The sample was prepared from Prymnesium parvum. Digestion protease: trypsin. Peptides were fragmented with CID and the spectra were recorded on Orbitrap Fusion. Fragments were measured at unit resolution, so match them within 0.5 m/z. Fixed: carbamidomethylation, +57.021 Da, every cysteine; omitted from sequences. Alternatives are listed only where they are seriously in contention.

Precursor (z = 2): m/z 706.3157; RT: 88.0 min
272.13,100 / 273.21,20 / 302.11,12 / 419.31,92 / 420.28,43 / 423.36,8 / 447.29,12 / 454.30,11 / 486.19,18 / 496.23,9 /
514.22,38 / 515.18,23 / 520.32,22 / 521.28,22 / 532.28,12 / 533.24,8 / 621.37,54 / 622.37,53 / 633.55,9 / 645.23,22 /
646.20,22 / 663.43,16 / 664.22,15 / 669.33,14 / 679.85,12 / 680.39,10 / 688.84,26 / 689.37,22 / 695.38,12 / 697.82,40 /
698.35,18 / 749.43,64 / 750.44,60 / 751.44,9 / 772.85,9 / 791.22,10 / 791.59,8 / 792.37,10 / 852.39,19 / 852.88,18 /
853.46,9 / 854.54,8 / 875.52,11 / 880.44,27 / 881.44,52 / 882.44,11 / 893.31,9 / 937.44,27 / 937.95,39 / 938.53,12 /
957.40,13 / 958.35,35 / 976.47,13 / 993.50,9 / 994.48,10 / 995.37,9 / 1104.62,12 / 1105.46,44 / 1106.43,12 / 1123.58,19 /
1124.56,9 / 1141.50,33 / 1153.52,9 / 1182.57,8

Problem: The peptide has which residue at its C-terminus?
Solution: The residue is arginine (R).

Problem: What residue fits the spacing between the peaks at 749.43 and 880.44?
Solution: Observed 131.01, residue mass 131.04, matched to methionine (M).

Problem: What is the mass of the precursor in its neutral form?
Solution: It comes to 1410.617 Da, via (m/z − 1.00728) × 2.

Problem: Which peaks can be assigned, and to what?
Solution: 272.13 (y2 +PR), 419.31 (y3 +F), 520.32 (y4 +T), 621.37 (y5 +T), 749.43 (y6 +Q), 880.44 (y7 +M), 532.28 (b4), 791.22 (b6 +MQ), 993.50 (b8 +TT), 514.22 (b4-H2O), 645.23 (b5-H2O), 976.47 (b8-NH3)

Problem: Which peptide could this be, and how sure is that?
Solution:
- ETDWMQTTFPR [99%]

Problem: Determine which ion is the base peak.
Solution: m/z 272.13 is y2: the last 2 residues (PR), charge 1+.